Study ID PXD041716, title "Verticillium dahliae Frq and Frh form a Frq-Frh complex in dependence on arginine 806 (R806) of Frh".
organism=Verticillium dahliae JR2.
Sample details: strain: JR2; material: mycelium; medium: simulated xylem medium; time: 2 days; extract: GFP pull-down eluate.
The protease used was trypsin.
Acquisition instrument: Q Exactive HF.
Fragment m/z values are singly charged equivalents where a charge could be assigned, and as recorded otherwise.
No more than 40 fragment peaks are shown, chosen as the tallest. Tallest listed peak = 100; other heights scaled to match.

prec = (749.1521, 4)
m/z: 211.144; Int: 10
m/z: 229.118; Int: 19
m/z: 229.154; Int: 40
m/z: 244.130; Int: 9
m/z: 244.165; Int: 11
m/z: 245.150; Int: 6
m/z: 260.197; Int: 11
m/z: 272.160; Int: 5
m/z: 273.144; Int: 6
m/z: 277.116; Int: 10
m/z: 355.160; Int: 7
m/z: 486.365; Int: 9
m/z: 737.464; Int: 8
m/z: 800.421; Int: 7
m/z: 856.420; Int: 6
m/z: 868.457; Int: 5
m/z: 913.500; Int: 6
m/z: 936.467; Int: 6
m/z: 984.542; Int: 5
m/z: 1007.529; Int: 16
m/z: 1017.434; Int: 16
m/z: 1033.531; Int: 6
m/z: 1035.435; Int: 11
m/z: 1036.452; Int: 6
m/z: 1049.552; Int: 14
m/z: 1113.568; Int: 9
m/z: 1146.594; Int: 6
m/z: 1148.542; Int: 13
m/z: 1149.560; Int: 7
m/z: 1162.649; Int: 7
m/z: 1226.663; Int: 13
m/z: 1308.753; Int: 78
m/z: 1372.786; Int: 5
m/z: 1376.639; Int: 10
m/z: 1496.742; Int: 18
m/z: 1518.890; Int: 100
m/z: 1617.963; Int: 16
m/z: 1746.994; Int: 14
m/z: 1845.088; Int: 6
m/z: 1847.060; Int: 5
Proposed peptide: YEKPEDWSIVEVPLPELRPN[Deamidated]DILIK
How sure: moderate, 80%
Next best: -
Measured neutral mass: 2992.579 Da
Peak assignments: 260.197: y2, 486.365: y4, 1308.753: y11, 1518.890: y13, 1617.963: y14, 1746.994: y15, 1035.435: b8, 1376.639: b11, 1017.434: b8-H2O, 211.144: PL internal, 229.118: VE internal